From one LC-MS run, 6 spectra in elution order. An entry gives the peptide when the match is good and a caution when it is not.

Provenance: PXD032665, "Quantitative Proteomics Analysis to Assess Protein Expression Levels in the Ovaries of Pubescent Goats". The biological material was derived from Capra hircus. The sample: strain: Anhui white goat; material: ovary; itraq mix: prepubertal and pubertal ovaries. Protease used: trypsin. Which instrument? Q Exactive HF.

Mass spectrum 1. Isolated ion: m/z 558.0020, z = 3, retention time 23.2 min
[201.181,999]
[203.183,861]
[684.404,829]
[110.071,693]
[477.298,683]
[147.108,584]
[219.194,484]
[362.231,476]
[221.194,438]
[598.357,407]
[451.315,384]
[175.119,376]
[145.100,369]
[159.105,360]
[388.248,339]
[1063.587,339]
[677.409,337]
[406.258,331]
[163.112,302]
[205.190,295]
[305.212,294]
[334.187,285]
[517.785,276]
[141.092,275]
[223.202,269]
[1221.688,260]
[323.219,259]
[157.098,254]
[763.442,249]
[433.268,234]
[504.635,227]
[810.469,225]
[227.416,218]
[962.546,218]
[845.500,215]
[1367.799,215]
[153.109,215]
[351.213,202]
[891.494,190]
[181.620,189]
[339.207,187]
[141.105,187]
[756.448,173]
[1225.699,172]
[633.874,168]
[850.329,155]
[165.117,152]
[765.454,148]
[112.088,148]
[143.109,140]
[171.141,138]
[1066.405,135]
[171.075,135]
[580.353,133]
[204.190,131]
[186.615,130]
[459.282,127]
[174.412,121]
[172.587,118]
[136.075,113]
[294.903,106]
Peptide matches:
#1 (itraq8)-TAPPRPAPEK(itraq8)	highly likely
Modifications: an iTRAQ 8-plex tag on the N-terminus and an iTRAQ 8-plex tag on K10
Elemental formula: C61[13C]14H126N20[15N]2O20
Calculated mass: 1670.9929 Da
Mass error: -5.2 ppm
Precursor neutral mass: 1670.984 Da
Assignments:
y1	451.315
y2	580.353
y3	677.409
y3++	339.207
y5	845.500
y8++	598.357
y9++	633.874
b1	406.258
b2	477.298
b9	1221.688
b2-H2O	459.282
b5-NH3	810.469
cleaved tag	305.212

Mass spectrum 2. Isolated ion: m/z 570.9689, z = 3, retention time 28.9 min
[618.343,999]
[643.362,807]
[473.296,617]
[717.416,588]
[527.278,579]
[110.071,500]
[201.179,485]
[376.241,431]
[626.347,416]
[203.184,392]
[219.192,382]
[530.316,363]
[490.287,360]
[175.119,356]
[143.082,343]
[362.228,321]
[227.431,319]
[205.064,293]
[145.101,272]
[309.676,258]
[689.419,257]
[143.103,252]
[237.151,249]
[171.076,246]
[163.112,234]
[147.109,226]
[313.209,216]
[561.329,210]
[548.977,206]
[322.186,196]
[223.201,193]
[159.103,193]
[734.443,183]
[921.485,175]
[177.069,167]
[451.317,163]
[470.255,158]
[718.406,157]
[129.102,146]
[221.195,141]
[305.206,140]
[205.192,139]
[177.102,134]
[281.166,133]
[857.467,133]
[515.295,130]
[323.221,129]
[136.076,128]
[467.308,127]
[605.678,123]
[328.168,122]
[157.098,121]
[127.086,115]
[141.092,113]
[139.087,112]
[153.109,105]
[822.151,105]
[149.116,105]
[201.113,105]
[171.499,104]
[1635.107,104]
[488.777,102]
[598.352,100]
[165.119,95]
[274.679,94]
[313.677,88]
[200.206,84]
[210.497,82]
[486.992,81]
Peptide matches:
#1 (itraq8)-GGAAGDAFGAAAMLAR	less likely
Precursor neutral mass: 1709.885 Da
Assignments:
y1	175.119
y5++	281.166
b1	362.228
b3	490.287
b4	561.329
b5	618.343

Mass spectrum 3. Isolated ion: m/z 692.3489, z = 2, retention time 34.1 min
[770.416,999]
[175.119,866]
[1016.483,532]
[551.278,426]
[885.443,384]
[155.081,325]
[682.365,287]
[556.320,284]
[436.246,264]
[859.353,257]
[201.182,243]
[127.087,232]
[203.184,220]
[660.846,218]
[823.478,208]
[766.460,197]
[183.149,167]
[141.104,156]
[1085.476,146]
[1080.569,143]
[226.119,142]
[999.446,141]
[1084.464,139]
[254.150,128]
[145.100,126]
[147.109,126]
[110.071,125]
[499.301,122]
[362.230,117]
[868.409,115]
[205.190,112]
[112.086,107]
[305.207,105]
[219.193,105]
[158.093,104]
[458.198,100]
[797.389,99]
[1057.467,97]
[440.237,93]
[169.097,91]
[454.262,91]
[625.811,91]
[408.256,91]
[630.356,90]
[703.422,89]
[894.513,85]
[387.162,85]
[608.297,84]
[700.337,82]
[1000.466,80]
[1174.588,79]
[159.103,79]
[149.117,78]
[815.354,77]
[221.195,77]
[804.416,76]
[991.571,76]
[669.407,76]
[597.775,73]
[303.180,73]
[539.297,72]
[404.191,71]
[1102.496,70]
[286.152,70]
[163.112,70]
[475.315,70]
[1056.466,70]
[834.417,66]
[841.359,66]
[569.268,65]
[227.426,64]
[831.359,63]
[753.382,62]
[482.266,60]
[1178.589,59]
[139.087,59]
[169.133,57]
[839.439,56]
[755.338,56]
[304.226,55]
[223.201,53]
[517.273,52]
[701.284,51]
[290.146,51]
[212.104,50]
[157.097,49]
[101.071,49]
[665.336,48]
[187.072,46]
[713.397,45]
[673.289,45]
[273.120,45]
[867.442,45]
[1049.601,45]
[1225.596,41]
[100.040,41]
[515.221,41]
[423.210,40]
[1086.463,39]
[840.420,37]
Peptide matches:
#1 (itraq8)-MNGM(ox)LLNDR	highly likely
Modifications: an iTRAQ 8-plex tag on the N-terminus and oxidation on M4
Elemental formula: C49[13C]7H98N17[15N]O18S2
Calculated mass: 1382.6953 Da
Mass error: -8.7 ppm
Precursor neutral mass: 1382.683 Da
Assignments:
y1	175.119
y2	290.146
y3	404.191
y4	517.273
y5	630.356
y7	834.417
b1	436.246
b5	867.442
y1-NH3	158.093
y2-NH3	273.120
y3-NH3	387.162
y6-CH4SO	713.397
y7-CH4SO	770.416
a1	408.256
a5	839.439
Imm-R-NH3	112.086

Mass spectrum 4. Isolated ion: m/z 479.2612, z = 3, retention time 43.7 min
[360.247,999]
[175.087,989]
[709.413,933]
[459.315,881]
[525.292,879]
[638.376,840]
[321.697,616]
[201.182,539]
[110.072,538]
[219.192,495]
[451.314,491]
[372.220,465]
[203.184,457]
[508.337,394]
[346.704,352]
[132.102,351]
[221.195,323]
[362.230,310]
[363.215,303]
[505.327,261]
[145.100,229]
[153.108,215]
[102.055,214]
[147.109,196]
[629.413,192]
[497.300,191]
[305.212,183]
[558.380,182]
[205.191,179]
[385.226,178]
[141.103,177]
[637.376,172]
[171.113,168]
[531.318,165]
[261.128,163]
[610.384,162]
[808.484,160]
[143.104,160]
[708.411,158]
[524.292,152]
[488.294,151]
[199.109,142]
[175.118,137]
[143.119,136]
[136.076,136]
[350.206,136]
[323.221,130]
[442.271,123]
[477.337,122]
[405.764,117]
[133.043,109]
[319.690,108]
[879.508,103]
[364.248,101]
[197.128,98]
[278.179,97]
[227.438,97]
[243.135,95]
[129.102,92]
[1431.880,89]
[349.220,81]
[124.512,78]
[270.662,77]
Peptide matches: no peptide assigned
Precursor neutral mass: 1434.762 Da

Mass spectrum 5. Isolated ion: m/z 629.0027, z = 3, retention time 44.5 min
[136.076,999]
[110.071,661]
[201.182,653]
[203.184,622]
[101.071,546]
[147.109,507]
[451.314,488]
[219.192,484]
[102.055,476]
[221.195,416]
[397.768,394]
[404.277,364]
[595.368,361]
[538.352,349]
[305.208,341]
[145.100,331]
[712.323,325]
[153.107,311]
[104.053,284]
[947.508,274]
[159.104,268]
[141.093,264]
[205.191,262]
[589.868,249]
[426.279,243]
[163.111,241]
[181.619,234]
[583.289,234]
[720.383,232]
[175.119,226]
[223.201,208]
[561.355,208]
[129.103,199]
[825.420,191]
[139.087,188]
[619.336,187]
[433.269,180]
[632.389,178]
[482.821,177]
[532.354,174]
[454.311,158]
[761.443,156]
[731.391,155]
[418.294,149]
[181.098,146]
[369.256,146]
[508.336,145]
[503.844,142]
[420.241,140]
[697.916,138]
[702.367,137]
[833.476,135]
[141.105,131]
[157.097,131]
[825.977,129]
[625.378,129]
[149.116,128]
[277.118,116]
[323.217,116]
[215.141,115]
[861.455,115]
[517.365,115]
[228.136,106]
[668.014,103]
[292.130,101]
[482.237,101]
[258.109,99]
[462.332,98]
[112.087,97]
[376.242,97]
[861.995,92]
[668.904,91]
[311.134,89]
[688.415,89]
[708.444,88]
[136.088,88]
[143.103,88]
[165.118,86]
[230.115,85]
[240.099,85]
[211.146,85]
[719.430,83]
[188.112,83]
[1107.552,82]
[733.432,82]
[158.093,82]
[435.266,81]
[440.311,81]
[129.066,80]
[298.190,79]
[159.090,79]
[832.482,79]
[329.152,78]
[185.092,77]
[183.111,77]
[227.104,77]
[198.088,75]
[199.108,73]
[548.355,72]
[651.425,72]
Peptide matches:
#1 (itraq8)-QGETLNLLETGYSR	highly likely
Modifications: an iTRAQ 8-plex tag on the N-terminus
Elemental formula: C74[13C]7H133N22[15N]O28
Calculated mass: 1883.9896 Da
Mass error: -1.7 ppm
Precursor neutral mass: 1883.986 Da
Assignments:
y1	175.119
y4	482.237
y5	583.289
y6	712.323
y7	825.420
b1	433.269
b3	619.336
b4	720.383
b5	833.476
b6	947.508
y1-NH3	158.093
b4-H2O	702.367
Imm-Q	101.071
Imm-E	102.055
Imm-R-NH3	112.087
Imm-Y	136.076

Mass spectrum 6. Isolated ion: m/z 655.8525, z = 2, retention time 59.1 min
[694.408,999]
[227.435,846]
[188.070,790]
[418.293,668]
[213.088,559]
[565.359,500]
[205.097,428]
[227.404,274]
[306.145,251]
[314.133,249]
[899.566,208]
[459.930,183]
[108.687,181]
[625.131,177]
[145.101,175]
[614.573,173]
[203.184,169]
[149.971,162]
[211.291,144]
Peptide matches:
#1 (itraq8)-LFEVPDTW	more likely than not
Precursor neutral mass: 1309.690 Da
Assignments:
y1	205.097
y2	306.145
b1	418.293
b2	565.359
b3	694.408
int PDT	314.133